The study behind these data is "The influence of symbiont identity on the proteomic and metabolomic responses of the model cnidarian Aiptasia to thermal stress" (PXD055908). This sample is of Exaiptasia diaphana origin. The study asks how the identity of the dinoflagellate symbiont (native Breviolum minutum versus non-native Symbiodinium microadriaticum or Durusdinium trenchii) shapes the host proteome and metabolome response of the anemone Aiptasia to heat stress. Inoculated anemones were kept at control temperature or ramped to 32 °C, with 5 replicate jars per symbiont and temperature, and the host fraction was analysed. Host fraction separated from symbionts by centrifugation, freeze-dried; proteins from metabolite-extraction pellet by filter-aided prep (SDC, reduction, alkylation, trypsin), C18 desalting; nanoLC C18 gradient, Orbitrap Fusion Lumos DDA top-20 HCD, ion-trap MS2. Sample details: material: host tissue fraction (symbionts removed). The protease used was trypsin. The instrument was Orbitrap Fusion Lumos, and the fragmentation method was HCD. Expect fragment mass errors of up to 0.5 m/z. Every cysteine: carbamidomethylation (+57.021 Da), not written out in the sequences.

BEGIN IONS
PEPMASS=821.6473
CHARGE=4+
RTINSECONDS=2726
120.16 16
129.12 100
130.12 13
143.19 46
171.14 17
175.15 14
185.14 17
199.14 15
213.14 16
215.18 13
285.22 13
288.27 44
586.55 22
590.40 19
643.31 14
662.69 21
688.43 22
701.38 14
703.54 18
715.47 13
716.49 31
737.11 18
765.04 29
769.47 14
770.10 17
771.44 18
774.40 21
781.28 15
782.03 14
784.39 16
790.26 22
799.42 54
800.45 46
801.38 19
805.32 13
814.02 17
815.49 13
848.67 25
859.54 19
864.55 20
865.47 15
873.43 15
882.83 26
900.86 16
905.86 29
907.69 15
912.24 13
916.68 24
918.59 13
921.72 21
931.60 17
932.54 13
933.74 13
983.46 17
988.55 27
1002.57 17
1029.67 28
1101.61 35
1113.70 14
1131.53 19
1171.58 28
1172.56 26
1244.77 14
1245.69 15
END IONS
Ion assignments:
m/z 120.16: imm F
m/z 171.14: a2
m/z 175.15: y1
m/z 199.14: b2
m/z 288.27: y2
m/z 586.55: y10^2+
m/z 774.40: y6
m/z 799.42: y14^2+
m/z 848.67: y15^2+
m/z 933.74: y24^3+
m/z 1171.58: y10
Candidates, best first: {"TPTADVLVFDYTKHPSKPDPNGECNPDLR": "good, 90%"}
Modifications: only the fixed ones | Elemental formula: C143H219N39O48S | Calculated monoisotopic mass: 3282.5615 Da | Explained intensity: 20% | Bonds covered: 8 of 28 | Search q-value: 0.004 | Neutral mass: 3282.560 Da